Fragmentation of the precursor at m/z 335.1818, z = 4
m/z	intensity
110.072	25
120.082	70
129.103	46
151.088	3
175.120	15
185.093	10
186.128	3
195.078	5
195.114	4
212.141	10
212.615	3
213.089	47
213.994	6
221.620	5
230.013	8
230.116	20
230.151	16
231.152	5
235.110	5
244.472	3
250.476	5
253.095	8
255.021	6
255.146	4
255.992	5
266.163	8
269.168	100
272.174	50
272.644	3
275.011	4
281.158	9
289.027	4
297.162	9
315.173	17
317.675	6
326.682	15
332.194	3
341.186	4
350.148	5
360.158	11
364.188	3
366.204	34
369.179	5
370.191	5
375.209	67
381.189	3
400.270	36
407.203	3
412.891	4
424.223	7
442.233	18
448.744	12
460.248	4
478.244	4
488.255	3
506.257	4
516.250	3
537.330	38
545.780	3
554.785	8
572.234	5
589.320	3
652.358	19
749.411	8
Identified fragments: y1 175.120, y2 272.174, y3 400.270, y4 537.330, y4^2+ 269.168, y5 652.358, y5^2+ 326.682, y6 749.411, y6^2+ 375.209, y6^3+ 250.476, y7^2+ 448.744, y8^2+ 506.257, y9^2+ 554.785, y9^3+ 370.191, y10^3+ 412.891, b2 230.151, b4 442.233, b4^2+ 221.620, y2-NH3 255.146, y5-H2O^2+ 317.675, y6-H2O^2+ 366.204, y9-H2O^2+ 545.780, b2-H2O 212.141, b4-H2O 424.223, b4-H2O^2+ 212.615, int. PD-CO 185.093, int. PD 213.089, int. DH 253.095, int. HK 266.163, int. KPD 341.186, int. PDH 350.148, int. PDF 360.158, int. DHK 381.189, int. PDHK 478.244, int. KPDF 488.255, H immonium 110.072, F immonium 120.082
Top hit: TKPDFPDHKPR - 99%
Modified residues: none; Calculated monoisotopic mass: 1336.6888 Da; Precursor mass error: +6.9 ppm; Intensity explained: 78%; Protein match: Sterile alpha motif domain-containing protein 15 (SAMD15, Q9P1V8); Residues: 308-318; Observed mass: 1336.698 Da

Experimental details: The sample was taken from Homo sapiens. Digestion protease: trypsin. Dissociation method: HCD.